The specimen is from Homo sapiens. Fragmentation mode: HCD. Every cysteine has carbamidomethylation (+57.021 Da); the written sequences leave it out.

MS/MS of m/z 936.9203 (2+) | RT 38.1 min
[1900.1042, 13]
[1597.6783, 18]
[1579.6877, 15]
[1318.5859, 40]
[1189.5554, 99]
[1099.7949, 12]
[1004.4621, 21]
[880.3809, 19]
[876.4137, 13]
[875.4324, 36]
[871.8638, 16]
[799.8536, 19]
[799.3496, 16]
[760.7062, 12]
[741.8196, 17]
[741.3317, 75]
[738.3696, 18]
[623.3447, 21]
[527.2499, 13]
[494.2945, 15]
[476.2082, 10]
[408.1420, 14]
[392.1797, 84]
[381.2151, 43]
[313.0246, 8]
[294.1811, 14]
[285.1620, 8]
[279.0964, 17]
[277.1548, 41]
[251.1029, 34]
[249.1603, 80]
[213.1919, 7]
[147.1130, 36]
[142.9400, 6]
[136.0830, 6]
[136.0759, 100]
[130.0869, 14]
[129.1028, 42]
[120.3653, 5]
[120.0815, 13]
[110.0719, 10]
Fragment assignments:
y1 147.1130
y2 294.1811
y3 381.2151
y4 494.2945
y5 623.3447
y6 738.3696
y7 875.4324
y8 1004.4621
y10 1189.5554
y11 1318.5859
y12^2 741.3317
y14^2 880.3809
b2 277.1548
b3 392.1797
y1-H2O 129.1028
y1-NH3 130.0869
y14-NH3^2 871.8638
a2 249.1603
internal YD-CO 251.1029
internal YD 279.0964
internal DYE 408.1420
imm H 110.0719
imm F 120.0815
imm Y 136.0759
Peptide matches:
#1 LYDYEGQEHDELSFK	99%
Mods: none
Mass error: +2.5 ppm
Matched intensity: 82%
Measured neutral mass: 1871.826 Da